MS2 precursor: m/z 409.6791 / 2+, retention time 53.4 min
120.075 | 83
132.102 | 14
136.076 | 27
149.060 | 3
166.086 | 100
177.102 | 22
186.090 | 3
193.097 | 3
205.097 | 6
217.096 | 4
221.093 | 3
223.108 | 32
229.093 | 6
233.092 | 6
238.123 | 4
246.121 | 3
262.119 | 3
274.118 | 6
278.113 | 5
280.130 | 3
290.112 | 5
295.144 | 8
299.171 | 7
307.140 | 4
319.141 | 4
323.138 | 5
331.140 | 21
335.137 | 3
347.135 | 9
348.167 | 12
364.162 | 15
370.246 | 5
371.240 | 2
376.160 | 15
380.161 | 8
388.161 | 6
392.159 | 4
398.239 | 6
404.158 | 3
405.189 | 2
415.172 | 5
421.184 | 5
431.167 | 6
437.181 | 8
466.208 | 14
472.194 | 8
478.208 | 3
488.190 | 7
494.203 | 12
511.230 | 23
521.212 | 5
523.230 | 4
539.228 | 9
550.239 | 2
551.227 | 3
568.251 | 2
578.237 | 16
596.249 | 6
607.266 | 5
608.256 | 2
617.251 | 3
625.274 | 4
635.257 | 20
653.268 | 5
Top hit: YGGGFGGGF
Reliability: medium, 65%
Next best: FGGGGYGGF (very low, 25%)
Precursor neutral mass: 817.344 Da
Fragment ions (top candidate): {"immonium Y": 136.076, "y1": 166.086, "a2": 193.097, "y2-18": 205.097, "b2": 221.093, "y2": 223.108, "y3-18": 262.119, "b3": 278.113, "y3": 280.130, "a4": 307.140, "y4-18": 319.141, "b4": 335.137, "a6": 511.230, "b6-18": 521.212, "b6": 539.228, "a7": 568.251, "b7-18": 578.237, "b7": 596.249, "a8": 625.274, "b8-18": 635.257, "b8": 653.268}

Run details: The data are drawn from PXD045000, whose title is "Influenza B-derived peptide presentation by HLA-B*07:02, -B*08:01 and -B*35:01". The sample material stems from Homo sapiens. The sample: strain: C1R.B*35:01; material: B-lymphoblastoid cells; genotype: transfected with HLA-B*35:01; treatment: uninfected; extract: HLA class I peptides immunopurified with W6/32 antibody; fraction: pool 8. The peptides were measured without protease digestion. Data acquired on Q Exactive.